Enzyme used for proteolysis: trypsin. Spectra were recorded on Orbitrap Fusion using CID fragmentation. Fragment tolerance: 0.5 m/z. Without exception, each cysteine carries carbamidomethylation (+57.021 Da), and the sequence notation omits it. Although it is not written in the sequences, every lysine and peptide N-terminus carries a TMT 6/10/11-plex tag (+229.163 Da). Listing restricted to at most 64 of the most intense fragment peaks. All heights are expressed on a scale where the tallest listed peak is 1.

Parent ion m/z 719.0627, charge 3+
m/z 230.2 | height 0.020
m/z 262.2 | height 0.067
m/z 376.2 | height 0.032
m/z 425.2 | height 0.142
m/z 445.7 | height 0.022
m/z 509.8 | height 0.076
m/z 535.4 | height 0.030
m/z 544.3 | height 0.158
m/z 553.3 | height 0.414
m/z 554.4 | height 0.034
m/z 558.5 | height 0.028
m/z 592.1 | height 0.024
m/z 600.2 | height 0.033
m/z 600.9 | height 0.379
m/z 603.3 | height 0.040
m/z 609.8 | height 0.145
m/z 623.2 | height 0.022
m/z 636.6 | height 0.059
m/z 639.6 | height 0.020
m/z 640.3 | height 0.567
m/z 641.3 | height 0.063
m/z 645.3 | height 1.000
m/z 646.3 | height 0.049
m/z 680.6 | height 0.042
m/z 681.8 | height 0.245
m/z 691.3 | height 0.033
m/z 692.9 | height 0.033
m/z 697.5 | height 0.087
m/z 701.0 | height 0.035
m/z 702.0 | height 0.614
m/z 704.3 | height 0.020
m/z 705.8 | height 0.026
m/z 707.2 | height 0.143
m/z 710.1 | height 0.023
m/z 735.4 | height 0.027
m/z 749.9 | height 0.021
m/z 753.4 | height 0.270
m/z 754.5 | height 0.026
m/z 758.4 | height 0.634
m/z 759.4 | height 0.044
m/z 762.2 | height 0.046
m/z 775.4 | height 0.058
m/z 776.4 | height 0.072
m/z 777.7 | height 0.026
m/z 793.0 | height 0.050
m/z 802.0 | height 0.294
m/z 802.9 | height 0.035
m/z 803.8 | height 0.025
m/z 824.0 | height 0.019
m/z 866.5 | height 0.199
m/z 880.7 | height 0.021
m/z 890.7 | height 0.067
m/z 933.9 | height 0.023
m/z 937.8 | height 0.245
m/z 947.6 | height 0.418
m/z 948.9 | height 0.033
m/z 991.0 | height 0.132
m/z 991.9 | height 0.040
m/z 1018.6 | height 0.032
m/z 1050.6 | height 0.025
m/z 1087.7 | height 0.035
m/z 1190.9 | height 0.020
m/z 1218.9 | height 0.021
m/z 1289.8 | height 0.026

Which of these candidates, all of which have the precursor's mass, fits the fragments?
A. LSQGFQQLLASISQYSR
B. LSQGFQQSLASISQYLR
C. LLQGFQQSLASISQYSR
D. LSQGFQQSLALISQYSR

(D)

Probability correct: 99%
Ion assignments:
262.2: y2 +SR
425.2: y3 +Y
553.3: y4 +Q
640.3: y5 +S
753.4: y6 +I
866.5: y7 +L
1050.6: y9 +LA
697.5: y12++ +QQS
558.5: b3 +LSQ
1018.6: b7
609.8: b9++ +SL
1289.8: b10 +A
645.3: b10++
702.0: b11++ +L
758.4: b12++ +I
802.0: b13++ +S
947.6: b15++ +QY
991.0: b16++ +S
735.4: y6-H2O
544.3: b8-H2O++
600.9: b9-H2O++
692.9: b11-H2O++
554.4: y4 13C
641.3: y5 13C
754.5: y6 13C